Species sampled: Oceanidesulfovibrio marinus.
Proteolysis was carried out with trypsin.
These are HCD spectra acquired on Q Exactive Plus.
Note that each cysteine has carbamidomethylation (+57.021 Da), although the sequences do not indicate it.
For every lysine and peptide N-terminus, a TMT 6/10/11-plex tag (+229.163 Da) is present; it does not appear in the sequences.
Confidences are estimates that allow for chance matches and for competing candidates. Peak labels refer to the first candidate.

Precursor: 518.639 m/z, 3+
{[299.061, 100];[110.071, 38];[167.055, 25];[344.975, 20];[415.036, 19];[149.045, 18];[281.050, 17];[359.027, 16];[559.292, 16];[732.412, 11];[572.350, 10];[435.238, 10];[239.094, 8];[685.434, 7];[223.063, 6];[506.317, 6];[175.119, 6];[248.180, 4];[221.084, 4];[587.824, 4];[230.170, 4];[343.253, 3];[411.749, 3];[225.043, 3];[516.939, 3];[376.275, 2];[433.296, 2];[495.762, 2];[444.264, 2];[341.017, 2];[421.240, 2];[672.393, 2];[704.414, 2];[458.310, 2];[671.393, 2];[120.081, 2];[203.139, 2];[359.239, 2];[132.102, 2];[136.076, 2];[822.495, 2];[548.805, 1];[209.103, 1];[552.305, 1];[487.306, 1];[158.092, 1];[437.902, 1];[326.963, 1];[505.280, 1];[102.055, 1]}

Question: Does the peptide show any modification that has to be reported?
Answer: No, none.

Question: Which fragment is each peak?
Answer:
102.06  imm. E
110.07  imm. H
136.08  imm. Y
158.09  y1-NH3
175.12  y1
230.17  tag ion
343.25  b1
359.24  y3
411.75  y7++
435.24  b5++
458.31  y4
506.32  b2
548.81  b7++
572.35  y5
685.43  y6
704.41  a4
732.41  b4
822.50  y7

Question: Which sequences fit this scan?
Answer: LYPEHLNVALR
ID confidence: 0.99

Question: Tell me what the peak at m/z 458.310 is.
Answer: The ion observed at m/z 458.310 is y4. It represents the last 4 residues (VALR), charge 1+.

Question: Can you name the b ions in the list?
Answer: b1, b2, b4, b5 and b7.

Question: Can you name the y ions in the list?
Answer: y1, y3, y4, y5, y6 and y7.

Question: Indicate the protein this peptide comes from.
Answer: Sigma-54-dependent Fis family transcriptional regulator (DQK91_17875, A0A6P1ZBT4), residues 373 to 383; it is shared, with other genes numbering 1.